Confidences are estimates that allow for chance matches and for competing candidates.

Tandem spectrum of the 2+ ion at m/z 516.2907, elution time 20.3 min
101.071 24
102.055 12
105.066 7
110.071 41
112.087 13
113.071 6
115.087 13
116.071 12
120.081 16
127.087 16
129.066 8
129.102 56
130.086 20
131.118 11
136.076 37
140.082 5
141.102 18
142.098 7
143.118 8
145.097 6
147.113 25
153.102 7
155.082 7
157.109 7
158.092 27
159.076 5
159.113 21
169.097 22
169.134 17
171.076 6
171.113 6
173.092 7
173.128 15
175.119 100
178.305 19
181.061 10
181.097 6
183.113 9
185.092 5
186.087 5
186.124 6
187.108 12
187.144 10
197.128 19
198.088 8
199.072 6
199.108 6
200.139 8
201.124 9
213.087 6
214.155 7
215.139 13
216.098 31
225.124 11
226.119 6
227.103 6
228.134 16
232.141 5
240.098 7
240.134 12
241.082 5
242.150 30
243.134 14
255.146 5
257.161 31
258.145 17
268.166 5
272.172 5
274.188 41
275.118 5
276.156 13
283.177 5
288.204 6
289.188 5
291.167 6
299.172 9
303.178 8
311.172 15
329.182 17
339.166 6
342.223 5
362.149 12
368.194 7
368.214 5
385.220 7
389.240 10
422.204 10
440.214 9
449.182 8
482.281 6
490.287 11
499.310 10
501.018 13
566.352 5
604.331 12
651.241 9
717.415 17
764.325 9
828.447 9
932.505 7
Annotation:
101.071: imm(Q)
102.055: imm(E)
129.102: y1-H2O
130.086: y1-NH3
147.113: y1
159.113: a2
169.097: b2-H2O
187.108: b2
258.145: y2-H2O
276.156: y2
389.240: y3
490.287: y4
604.331: y5
717.415: y6
828.447: y7-NH3
932.505: y8
Suggested sequence: VSQLNTLEK (very strong)
Modifications: none
Molecular formula: C44H78N12O16
Calculated monoisotopic mass: 1030.5659 Da
Bond coverage: 8 of 8
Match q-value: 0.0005
From protein: Tripeptidyl-peptidase 2 (O3P69_011399, A0AAW0T7B2)
Location: 202-210
Observed mass: 1030.567 Da

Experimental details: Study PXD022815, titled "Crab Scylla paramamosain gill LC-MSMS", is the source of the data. Sampled organism(s): Scylla paramamosain. The protein sample was treated with trypsin for digestion. Acquisition: HCD on Orbitrap Fusion Lumos.